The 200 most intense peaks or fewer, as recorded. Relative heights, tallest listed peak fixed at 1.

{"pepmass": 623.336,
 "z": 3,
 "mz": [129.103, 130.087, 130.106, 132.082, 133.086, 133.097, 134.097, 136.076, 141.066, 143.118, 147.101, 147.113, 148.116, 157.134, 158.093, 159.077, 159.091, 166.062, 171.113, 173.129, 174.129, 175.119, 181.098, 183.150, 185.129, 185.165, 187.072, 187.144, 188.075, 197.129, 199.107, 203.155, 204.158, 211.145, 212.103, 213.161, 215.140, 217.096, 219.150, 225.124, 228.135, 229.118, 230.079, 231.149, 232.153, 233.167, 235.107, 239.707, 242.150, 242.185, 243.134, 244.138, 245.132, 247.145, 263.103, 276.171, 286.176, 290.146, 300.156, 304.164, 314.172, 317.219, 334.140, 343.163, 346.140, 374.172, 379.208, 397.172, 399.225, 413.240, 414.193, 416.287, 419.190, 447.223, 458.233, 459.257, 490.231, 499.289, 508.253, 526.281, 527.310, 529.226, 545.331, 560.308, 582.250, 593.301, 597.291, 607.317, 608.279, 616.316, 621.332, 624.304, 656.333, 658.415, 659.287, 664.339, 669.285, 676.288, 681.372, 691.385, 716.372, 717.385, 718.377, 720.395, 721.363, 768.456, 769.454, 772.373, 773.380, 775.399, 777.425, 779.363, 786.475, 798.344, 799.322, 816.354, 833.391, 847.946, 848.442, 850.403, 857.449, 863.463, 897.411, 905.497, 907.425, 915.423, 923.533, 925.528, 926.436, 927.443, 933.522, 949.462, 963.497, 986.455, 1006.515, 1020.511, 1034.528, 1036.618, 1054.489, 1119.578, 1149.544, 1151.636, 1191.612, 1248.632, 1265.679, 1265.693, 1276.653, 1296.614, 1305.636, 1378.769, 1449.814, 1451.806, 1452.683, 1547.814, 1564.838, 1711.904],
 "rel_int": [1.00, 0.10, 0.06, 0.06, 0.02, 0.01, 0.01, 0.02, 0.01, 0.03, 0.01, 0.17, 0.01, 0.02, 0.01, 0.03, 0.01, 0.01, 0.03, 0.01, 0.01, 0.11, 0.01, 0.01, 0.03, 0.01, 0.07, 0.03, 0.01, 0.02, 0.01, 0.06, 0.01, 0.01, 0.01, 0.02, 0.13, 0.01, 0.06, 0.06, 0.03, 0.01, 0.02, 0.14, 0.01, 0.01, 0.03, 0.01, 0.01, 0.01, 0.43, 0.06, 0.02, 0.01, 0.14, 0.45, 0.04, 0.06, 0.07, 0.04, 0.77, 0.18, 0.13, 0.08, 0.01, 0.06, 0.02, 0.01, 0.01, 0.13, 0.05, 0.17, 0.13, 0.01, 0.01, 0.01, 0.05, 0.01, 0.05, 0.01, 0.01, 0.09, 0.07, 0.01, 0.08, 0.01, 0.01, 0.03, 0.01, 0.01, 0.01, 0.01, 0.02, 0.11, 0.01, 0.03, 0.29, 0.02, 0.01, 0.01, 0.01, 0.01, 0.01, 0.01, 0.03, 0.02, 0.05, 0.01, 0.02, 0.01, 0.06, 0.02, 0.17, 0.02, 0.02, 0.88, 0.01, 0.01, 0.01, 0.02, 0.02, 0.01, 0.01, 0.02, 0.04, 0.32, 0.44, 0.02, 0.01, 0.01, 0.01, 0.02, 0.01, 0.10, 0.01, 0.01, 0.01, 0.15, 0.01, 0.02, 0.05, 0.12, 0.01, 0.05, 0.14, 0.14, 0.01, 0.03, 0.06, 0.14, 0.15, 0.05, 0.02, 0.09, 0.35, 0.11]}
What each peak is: y1 = 147.113, y3 = 317.219, y4 = 416.287, y5 = 545.331, y6 = 658.415, y7 = 786.475, y8 = 923.533, y9 = 1036.618, y10 = 1151.636, y11 = 1265.679, y12 = 1378.769, y13 = 1449.814, y14 = 1564.838, y15 = 1711.904, b2 = 304.164, b3 = 419.190, b4 = 490.231, y1-NH3 = 130.087, y2-H2O = 242.185, y7-H2O = 768.456, y7-NH3 = 769.454, y12-NH3++ = 681.372, y14-NH3 = 1547.814, y15-NH3++ = 847.946, a1 = 129.103, a2 = 276.171, internal GI-CO = 143.118, internal AL-CO = 157.134, internal DA-CO = 159.077, internal GI = 171.113, internal AL = 185.129, internal DA = 187.072, internal LE-CO = 215.140, internal LE-H2O = 225.124, internal LN = 228.135, internal DI = 229.118, internal ND = 230.079, internal FD-CO = 235.107, internal QL = 242.150, internal LE = 243.134, internal FD = 263.103, internal DAL = 300.156, internal FDA = 334.140, internal LND = 343.163, internal IHQ = 379.208, internal LEVG = 399.225, internal FDAL = 447.223, internal HQLE = 508.253, a1 13C = 130.106, y1 13C = 148.116, internal DA 13C = 188.075, internal LE 13C = 244.138, y15-NH3++ 13C = 848.442
Shortlist:
- [+57.0215]-VFDALNDIHQLEVGIK (strong)
Modifications: carbamidomethylation on the N-terminus; Monoisotopic mass: 1866.9840 Da; Stretches of unproven order: G14-I15

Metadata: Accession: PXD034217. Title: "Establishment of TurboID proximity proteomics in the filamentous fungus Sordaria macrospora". Sample source (organism): Sordaria macrospora. The study establishes TurboID-based proximity labeling (BioID) in the filamentous fungus Sordaria macrospora, using the STRIPAK complex interactor SCI1 as bait. Four biological replicates of a deletion strain complemented with SCI1-TurboID and four of a control strain expressing free TurboID were biotin-boosted, and biotinylated proteins were affinity-enriched and quantified label-free. The sample: material: mycelium; medium: Sordaria Westergaard's medium with 50 nM biotin and 40 mg/L arginine; time: 4 days growth; treatment: biotin boost 10 µM, 30 min; extract: biotin affinity purification (Strep-Tactin). Proteins were digested with trypsin. Instrument of acquisition: Q Exactive HF. The software merged each recognised isotope cluster into one peak at charge 1.